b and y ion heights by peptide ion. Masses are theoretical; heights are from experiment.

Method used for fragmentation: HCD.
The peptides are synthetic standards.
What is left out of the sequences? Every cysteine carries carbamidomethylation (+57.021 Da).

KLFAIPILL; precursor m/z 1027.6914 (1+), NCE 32
242.186 10 b2
245.186 11 y2
389.255 12 b3
455.323 23 y4
460.292 36 b4
568.407 4 y5
573.376 100 b5
670.429 8 b6
783.513 11 b7
896.597 12 b8

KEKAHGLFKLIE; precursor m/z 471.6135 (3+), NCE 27
148.060 87 y1
258.145 3 b2
261.145 50 y2
297.672 37 b5 2+
326.182 12 b6 2+
381.742 1 y6 2+
382.724 25 b7 2+
386.240 3 b3
410.252 2 y7 2+
456.259 21 b8 2+
457.277 5 b4
478.782 12 y8 2+
502.324 15 y4
514.300 7 y9 2+
520.306 47 b9 2+
576.848 100 b10 2+
578.348 26 y10 2+
594.336 8 b5
633.390 49 b11 2+
642.869 69 y11 2+
649.392 26 y5
651.357 1 b6
762.476 7 y6
764.441 3 b7
819.497 21 y7
911.510 8 b8
956.556 2 y8
1027.594 1 y9
1039.605 1 b9
1152.689 1 b10

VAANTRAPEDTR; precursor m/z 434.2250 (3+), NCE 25
171.113 20 b2
175.119 1 y1
242.150 1 b3
276.167 33 y2
307.174 1 b6 2+
309.148 1 y5 2+
342.693 1 b7 2+
344.667 1 y6 2+
356.193 1 b4
391.194 1 y3
422.717 1 y7 2+
455.741 1 b9 2+
457.241 1 b5
473.241 4 y8 2+
513.254 1 b10 2+
520.236 1 y4
530.263 14 y9 2+
565.781 100 y10 2+
601.300 82 y11 2+
613.342 1 b6
617.289 1 y5
684.379 1 b7
688.326 1 y6

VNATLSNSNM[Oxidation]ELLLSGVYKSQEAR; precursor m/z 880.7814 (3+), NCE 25
175.119 2 y1
214.119 40 b2
246.156 7 y2
285.156 26 b3
375.199 1 y3
386.203 17 b4
441.227 1 y7 2+
490.762 1 y8 2+
499.287 11 b5
503.257 2 y4
519.272 2 y9 2+
562.788 5 y10 2+
586.320 3 b6
590.289 7 y5
619.330 5 y11 2+
675.872 3 y12 2+
700.362 1 b7
718.384 4 y6
732.414 2 y13 2+
787.394 2 b8
796.936 2 y14 2+
870.453 4 y15 2+
881.448 67 y7
927.475 11 y16 2+
970.991 24 y17 2+
980.516 2 y8
1028.012 36 y18 2+
1037.537 6 y9
1071.528 100 y19 2+
1124.569 10 y10
1128.070 41 y20 2+
1178.594 26 y21 2+
1214.113 18 y22 2+
1237.654 6 y11
1271.134 2 y23 2+
1350.738 3 y12
1463.822 1 y13

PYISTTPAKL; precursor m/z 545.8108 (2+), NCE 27
132.102 41 y1
260.197 18 y2
261.123 92 b2
374.207 24 b3
428.287 32 y4
461.239 7 b4
529.334 10 y5
562.287 4 b5
630.382 12 y6
663.335 7 b6
717.414 69 y7
830.498 100 y8
993.562 44 y9

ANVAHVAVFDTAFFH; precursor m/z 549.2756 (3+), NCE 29
156.077 100 y1
186.087 40 b2
261.129 1 y4 2+
285.156 4 b3
296.664 6 b6 2+
303.145 57 y2
311.653 7 y5 2+
332.182 10 b7 2+
356.193 2 b4
381.716 3 b8 2+
442.701 4 y7 2+
450.214 43 y3
455.251 2 b9 2+
493.252 18 b5
512.764 3 b10 2+
521.251 40 y4
563.288 4 b11 2+
592.320 28 b6
622.298 46 y5
645.817 5 y11 2+
663.357 72 b7
672.341 2 b13 2+
681.336 5 y12 2+
730.870 6 y13 2+
737.325 50 y6
762.426 68 b8
787.891 4 y14 2+
884.394 21 y7
909.494 5 b9
983.462 4 y8
1024.521 7 b10
1054.499 6 y9
1125.569 1 b11
1153.568 3 y10

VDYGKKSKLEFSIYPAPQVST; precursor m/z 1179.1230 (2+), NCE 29
531.277 100 y5
602.314 13 y6
691.377 11 b6
699.367 75 y7
829.943 17 b14 2+
862.430 43 y8
906.504 9 b8
913.988 16 b16 2+
1019.588 8 b9
1026.544 28 b18 2+
1072.075 24 y19 2+
1076.078 39 b19 2+
1119.594 13 b20 2+
1148.631 13 b10
1295.699 18 b11
1382.731 8 b12
1495.816 35 b13
1658.879 70 b14
1826.969 39 b16

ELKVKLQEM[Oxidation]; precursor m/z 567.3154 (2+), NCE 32
166.053 100 y1
243.134 13 b2
295.096 40 y2
371.229 8 b3
423.154 17 y3
446.252 59 y7 2+
470.297 23 b4
484.792 4 b8 2+
502.794 28 y8 2+
536.238 23 y4
664.333 82 y5
711.476 8 b6
763.402 99 y6
839.535 10 b7
891.497 68 y7
968.578 8 b8

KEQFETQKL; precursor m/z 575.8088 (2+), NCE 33
132.102 9 y1
258.145 21 b2
260.197 100 y2
382.185 7 b6 2+
386.203 31 b3
388.255 10 y3
489.303 25 y4
510.261 3 b8 2+
533.272 21 b4
618.346 16 y5
662.314 47 b5
763.362 44 b6
765.414 23 y6
891.421 73 b7
893.473 29 y7
1019.516 12 b8
1022.515 37 y8

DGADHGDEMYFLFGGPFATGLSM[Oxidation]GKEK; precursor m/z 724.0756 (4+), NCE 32
147.113 17 y1
244.093 4 b3
276.155 9 y2
427.888 3 y12 3+
433.226 3 y8 2+
461.272 8 y4
464.659 5 b9 2+
496.179 6 b5
514.926 5 y15 3+
519.268 3 y10 2+
546.190 11 b10 2+
553.200 6 b6
592.803 3 y11 2+
608.307 6 y5
619.725 5 b11 2+
641.329 40 y12 2+
668.227 10 b7
669.840 30 y13 2+
695.339 17 y6
698.350 92 y14 2+
771.885 100 y15 2+
797.270 28 b8
808.423 8 y7
828.427 40 y16 2+
865.445 32 y8
901.961 13 y17 2+
928.310 61 b9
966.492 36 y9
1037.530 20 y10
1091.373 60 b10
1184.598 5 y11
1238.442 36 b11
1281.651 6 y12
1351.526 9 b12
1395.694 4 y14

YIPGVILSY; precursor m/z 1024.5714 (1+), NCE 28
182.081 1 y1
269.113 4 y2
277.155 4 b2
374.207 1 b3
382.197 1 y3
431.229 1 b4
495.281 3 y4
530.297 21 b5
594.350 1 y5
643.381 28 b6
748.424 100 y7
756.465 9 b7
843.497 4 b8
861.508 1 y8

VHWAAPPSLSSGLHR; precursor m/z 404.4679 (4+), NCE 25
175.119 8 y1
237.135 21 b2
241.645 1 y4 2+
283.148 5 b5 2+
285.161 5 y5 2+
312.178 9 y2
318.510 4 y9 3+
328.677 10 y6 2+
331.674 9 b6 2+
350.861 63 y10 3+
385.219 6 y7 2+
423.214 10 b3
425.262 1 y3
428.735 14 y8 2+
460.246 1 y13 3+
477.262 92 y9 2+
482.283 8 y4
494.251 33 b4
525.788 34 y10 2+
565.288 100 b5
567.291 5 b11 2+
569.315 19 y5
656.347 35 y6
662.341 4 b6
769.432 16 y7
856.464 21 y8
953.516 1 y9